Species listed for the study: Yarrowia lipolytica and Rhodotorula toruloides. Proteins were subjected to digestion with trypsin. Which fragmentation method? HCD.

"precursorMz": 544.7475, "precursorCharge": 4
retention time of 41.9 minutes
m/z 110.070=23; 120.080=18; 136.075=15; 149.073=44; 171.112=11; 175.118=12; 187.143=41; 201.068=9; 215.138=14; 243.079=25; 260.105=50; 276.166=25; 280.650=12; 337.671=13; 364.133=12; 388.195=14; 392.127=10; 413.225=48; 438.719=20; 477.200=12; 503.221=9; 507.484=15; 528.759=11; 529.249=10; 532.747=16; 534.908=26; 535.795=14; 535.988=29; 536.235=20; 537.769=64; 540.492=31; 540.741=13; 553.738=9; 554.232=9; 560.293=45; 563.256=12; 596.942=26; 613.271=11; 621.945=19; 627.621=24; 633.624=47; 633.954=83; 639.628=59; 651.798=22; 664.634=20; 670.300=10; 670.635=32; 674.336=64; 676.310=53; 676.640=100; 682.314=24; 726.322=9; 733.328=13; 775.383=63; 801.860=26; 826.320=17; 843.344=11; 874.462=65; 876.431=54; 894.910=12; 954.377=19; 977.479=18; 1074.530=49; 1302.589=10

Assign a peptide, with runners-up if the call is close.
MQQSVHYC[Nethylmaleimide]PTTTNFHTR, probability 99%

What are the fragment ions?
{"110.070": "Imm-H", "120.080": "Imm-F", "136.075": "Imm-Y", "175.118": "y_1", "243.079": "b_2-NH3", "260.105": "b_2", "276.166": "y_2", "280.650": "y_4 2+", "337.671": "y_5 2+", "364.133": "YC[Nethylmaleimide]-CO internal", "388.195": "y_6 2+", "392.127": "YC[Nethylmaleimide] internal", "413.225": "y_3", "438.719": "y_7 2+", "528.759": "y_9-H2O 2+", "534.908": "y_12 3+", "537.769": "y_9 2+", "540.492": "precursor-NH3 4+", "540.741": "precursor-NH3 4+ M+1", "560.293": "y_4", "596.942": "y_14 3+", "639.628": "y_15 3+", "651.798": "y_10 2+", "674.336": "y_5", "682.314": "y_16 3+", "733.328": "y_11 2+", "775.383": "y_6", "801.860": "y_12 2+", "876.431": "y_7", "894.910": "y_14 2+", "977.479": "y_8", "1074.530": "y_9", "1302.589": "y_10"}

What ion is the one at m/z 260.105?
mz=260.105; ion=b_2; description=the first 2 residues (MQ), charge 1+

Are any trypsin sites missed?
None.

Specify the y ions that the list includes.
y1, y2, y3, y4, y5, y6, y7, y8, y9, y10, y11, y12, y14, y15 and y16.